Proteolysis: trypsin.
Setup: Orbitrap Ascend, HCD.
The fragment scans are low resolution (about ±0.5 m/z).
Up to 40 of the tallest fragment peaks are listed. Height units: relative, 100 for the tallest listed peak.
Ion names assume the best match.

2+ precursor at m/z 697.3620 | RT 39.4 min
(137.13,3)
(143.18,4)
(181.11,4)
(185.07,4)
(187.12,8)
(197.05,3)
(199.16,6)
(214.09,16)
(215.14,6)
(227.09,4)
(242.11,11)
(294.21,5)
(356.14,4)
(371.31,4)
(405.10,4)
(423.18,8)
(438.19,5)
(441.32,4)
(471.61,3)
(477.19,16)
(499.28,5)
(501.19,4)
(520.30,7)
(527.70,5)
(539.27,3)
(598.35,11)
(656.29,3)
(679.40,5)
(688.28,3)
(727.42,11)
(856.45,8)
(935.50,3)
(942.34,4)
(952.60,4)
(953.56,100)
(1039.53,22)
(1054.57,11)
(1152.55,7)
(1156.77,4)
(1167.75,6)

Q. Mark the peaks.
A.
m/z 185.07: y1 +R(+10.01)
m/z 371.31: y3 +SV
m/z 499.28: y4 +Q
m/z 598.35: y5 +V
m/z 727.42: y6 +E
m/z 856.45: y7 +E
m/z 953.56: y8 +P
m/z 477.19: y8(2+)
m/z 1054.57: y9 +T
m/z 527.70: y9(2+)
m/z 1167.75: y10 +L
m/z 227.09: b2 +EP
m/z 441.32: b4 +LT
m/z 935.50: y8-H2O
m/z 423.18: b4-H2O
m/z 520.30: b5-H2O
m/z 199.16: a2

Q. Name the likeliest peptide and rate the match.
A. EPLTPEEVQSVR(+10.01)
Match confidence: very high, 99%